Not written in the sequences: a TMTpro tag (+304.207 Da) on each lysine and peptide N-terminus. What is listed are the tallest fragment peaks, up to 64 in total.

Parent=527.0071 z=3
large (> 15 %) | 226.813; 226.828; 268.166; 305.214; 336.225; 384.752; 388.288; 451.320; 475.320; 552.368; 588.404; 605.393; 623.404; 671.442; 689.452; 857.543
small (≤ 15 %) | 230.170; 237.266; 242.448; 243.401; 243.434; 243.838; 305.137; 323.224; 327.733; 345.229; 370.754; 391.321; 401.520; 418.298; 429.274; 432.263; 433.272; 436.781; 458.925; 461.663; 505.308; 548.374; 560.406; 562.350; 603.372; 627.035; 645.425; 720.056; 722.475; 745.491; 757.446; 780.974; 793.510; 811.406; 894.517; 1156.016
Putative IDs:
* GLLTPAVATK | high, 98%
Error: -0.4 ppm
Explained intensity: 58%
Bonds covered: 8 of 9
Organism: Bdellovibrio bacteriovorus
Residues the ladder does not order: G1-L2
Peak identities:
689.452: b4
451.320: y1
588.404: b3
623.404: y3
552.368: y2
671.442: b4-H2O
475.320: b2
857.543: b6
305.214: intact tag
605.393: y3-H2O
268.166: int PAV
722.475: y4
560.406: a3
793.510: y5
436.781: y6-H2O^2

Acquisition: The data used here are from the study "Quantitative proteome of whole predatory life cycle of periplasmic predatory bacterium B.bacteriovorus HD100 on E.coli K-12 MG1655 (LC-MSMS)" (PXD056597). Origin (species): Bdellovibrio bacteriovorus HD100. The sample: strain: HD100 and K-12 MG1655; material: cell pellet; genotype: wild type; medium: Ca/HEPES buffer. Digest: trypsin. The measurements were made on Orbitrap Fusion Lumos.